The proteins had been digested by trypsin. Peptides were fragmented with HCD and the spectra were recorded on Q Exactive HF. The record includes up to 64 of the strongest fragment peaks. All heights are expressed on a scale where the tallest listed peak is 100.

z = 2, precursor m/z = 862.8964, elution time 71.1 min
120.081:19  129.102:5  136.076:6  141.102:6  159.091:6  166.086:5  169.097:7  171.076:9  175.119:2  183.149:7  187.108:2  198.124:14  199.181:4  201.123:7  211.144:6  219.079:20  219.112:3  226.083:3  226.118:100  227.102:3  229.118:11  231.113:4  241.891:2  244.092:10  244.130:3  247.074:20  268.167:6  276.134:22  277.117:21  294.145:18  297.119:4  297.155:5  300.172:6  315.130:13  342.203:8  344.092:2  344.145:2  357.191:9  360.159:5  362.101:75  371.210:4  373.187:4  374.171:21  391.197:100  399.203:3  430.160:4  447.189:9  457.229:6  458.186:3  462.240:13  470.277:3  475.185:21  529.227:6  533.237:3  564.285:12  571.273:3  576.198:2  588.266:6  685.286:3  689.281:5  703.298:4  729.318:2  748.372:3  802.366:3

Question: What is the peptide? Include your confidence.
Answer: DMDLIDVNEAFAPQF [very high]

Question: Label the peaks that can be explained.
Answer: 120.081 [immonium F]; 141.102 [int. AP-CO]; 166.086 [y1]; 169.097 [int. AP]; 198.124 [int. PQ-CO]; 201.123 [int. DL-CO]; 219.079 [a2]; 219.112 [int. AF]; 226.083 [int. NE-H2O]; 226.118 [int. PQ]; 229.118 [int. DL]; 244.092 [int. NE]; 247.074 [b2]; 276.134 [y2-H2O]; 277.117 [y2-NH3]; 294.145 [y2]; 297.119 [int. NEA-H2O]; 297.155 [int. APQ]; 315.130 [int. NEA]; 342.203 [int. DLI]; 344.092 [b3-H2O]; 360.159 [int. MDL]; 362.101 [b3]; 373.187 [y3-H2O]; 374.171 [y3-NH3]; 391.197 [y3]; 447.189 [a4]; 457.229 [int. DLID]; 458.186 [int. DVNE]; 475.185 [b4]; 588.266 [b5]; 685.286 [b6-H2O]; 703.298 [b6]; 802.366 [b7]

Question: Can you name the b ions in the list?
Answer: b2, b3, b4, b5, b6 and b7.